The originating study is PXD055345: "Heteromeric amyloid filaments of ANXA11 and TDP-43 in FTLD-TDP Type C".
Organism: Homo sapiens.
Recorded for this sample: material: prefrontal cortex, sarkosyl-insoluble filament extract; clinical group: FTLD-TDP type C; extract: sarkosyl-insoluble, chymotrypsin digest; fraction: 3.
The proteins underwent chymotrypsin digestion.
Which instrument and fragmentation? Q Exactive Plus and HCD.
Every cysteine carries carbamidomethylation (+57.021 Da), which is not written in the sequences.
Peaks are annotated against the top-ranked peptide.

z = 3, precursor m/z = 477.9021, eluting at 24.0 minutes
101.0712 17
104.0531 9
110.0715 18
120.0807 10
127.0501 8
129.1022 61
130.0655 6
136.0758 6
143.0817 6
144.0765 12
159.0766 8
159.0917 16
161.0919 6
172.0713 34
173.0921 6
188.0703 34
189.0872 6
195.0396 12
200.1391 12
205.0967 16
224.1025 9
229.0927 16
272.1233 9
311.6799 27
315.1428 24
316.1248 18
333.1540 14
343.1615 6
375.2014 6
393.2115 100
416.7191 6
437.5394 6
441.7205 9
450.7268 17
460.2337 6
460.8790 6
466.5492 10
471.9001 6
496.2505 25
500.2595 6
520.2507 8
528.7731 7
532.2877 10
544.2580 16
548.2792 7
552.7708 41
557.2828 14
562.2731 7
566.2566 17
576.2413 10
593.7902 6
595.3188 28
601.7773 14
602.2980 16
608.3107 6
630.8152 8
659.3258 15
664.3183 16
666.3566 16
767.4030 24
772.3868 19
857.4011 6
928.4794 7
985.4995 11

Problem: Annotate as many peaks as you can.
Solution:
m/z 205.0967: y1
m/z 333.1540: y2
m/z 532.2877: y4
m/z 552.7708: y9++
m/z 630.8152: y11++
m/z 659.3258: y12++
m/z 172.0713: b2
m/z 229.0927: b3
m/z 315.1428: y2-H2O
m/z 316.1248: y2-NH3
m/z 544.2580: y9-NH3++
m/z 593.7902: y10-NH3++
m/z 144.0765: a2
m/z 471.9001: prec-H2O+++
m/z 101.0712: Imm-Q
m/z 159.0917: Imm-W

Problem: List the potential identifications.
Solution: NGGVGRCAQAKQW
P(correct): 0.99
Runners-up: none
Further peaks fit a co-eluting peptide: STTAVSARY, charge 2, m/z 478.25; its peaks: b2 189.0872, y4 496.2505, y5 595.3188, y6 666.3566, y7 767.4030